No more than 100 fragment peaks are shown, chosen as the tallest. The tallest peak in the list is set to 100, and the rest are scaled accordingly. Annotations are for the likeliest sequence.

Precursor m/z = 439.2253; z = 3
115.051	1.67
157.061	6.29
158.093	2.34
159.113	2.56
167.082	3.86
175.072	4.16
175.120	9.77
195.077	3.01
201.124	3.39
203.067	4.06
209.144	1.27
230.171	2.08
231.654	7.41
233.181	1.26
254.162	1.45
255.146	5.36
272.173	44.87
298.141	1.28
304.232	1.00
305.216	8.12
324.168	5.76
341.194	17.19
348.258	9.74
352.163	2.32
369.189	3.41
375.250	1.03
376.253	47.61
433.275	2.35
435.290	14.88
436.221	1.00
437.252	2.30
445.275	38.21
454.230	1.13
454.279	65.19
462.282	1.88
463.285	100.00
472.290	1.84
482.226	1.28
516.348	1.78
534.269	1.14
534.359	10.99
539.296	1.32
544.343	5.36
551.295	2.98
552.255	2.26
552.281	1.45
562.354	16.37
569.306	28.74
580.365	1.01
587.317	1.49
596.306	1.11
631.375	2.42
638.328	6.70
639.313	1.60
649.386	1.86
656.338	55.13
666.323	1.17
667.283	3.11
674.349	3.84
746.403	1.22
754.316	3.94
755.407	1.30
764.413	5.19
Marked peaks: 175.120 -> y1; 272.173 -> y2; 552.255 -> y4; 667.283 -> y5; 754.316 -> y6; 376.253 -> b1; 463.285 -> b2; 562.354 -> b3; 649.386 -> b4; 764.413 -> b5; 158.093 -> y1-17; 254.162 -> y2-18; 255.146 -> y2-17; 341.194 -> y3-98; 454.279 -> y4-98; 569.306 -> y5-98; 656.338 -> y6-98; 755.407 -> y7-98; 445.275 -> b2-18; 544.343 -> b3-18; 631.375 -> b4-18; 746.403 -> b5-18; 348.258 -> a1; 435.290 -> a2; 534.359 -> a3; 175.072 -> internal SD-28; 203.067 -> internal SD; 305.216 -> tag ion
Suggested sequence: (tmtpro)-ASVSDLS(ph)PR [0.99]
PTMs: a TMTpro tag on the N-terminus and phosphorylation on S7
Bonds covered: 7 of 8
Measured neutral mass: 1314.654 Da

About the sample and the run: Source organism: Mus musculus. Sample conditions: strain: C57BL/6J; material: substantia nigra; extract: phosphopeptide enrichment (Fe-NTA); method: TMTpro multiplex, Orbitrap LC-MS/MS; mixed conditions: alpha-synuclein monomer or preformed fibril injection, normoxia (21% oxygen) or hypoxia (11% oxygen). Digestion enzyme: trypsin. Fragmentation | HCD.